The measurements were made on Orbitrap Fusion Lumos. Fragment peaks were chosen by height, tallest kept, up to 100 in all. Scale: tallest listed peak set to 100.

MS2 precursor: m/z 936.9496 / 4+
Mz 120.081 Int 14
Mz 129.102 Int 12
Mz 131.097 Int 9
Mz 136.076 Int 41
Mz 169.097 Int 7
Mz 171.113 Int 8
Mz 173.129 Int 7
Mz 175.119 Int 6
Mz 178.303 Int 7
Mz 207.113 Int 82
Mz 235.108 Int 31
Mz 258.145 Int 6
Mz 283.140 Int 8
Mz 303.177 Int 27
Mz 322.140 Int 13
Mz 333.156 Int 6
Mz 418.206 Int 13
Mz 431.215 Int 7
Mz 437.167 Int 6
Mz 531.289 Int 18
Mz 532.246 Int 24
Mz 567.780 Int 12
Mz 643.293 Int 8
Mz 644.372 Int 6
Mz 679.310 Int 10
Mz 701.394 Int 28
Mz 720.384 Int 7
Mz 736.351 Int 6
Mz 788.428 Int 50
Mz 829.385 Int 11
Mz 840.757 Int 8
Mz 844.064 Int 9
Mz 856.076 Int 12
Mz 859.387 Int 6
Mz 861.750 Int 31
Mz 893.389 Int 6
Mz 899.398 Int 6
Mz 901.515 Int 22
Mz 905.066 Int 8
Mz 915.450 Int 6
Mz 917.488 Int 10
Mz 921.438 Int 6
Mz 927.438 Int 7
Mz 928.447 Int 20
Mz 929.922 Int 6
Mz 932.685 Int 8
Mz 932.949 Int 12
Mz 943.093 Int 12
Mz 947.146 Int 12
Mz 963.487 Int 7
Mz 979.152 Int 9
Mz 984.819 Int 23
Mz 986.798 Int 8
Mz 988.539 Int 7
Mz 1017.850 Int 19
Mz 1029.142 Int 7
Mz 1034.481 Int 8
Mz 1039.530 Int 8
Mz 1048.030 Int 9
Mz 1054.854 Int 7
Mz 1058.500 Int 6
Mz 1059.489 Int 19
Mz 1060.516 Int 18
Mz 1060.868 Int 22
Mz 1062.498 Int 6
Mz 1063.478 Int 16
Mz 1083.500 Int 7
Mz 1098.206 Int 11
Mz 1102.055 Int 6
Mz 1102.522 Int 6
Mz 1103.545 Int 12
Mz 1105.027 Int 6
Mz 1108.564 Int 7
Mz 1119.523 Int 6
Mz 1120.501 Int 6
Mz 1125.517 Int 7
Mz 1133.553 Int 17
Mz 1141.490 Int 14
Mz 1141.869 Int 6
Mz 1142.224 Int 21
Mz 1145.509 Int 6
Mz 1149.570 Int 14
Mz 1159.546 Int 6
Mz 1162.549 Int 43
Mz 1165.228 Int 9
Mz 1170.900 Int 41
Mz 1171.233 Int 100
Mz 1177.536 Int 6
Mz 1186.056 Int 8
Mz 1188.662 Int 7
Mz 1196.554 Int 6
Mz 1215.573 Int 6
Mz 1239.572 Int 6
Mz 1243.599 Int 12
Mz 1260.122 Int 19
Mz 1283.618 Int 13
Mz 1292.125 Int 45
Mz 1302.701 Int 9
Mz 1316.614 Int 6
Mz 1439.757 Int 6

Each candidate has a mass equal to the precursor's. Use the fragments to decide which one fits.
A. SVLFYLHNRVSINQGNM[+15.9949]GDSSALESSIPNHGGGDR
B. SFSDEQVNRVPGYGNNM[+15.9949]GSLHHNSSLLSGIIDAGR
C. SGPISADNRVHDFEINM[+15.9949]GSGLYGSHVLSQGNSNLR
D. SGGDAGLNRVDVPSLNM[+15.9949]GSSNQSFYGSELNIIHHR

Candidate B.

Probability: 98%
Marked peaks:
  175.12 y1+
  303.18 y3+
  418.21 y4+
  531.29 y5+
  644.37 y6+
  701.39 y7+
  788.43 y8+
  901.52 y9+
  1188.66 y12+
  1302.70 y13+
  1439.76 y14+
  720.38 y14++
  917.49 y18++
  1048.03 y20++
  1105.03 y21++
  1133.55 y22++
  1243.60 y24++
  1292.13 y25++
  861.75 y25+++
  984.82 y28+++
  1017.85 y29+++
  1060.52 y30+++
  1103.55 y31+++
  1170.90 y33+++
  235.11 b2+
  322.14 b3+
  437.17 b4+
  1063.48 b9+
  532.25 b9++
  1162.55 b10+
  1316.61 b12+
  1034.48 b29+++
  1260.12 y25-CH4SO++
  1283.62 y25-NH3++
  1145.51 b10-NH3+
  207.11 a2+
  932.69 parent-NH3++++
  171.11 GI internal
  258.15 GSL internal
  120.08 F immonium
  136.08 Y immonium
  932.95 parent-NH3++++ isotope
  1171.23 y33+++ isotope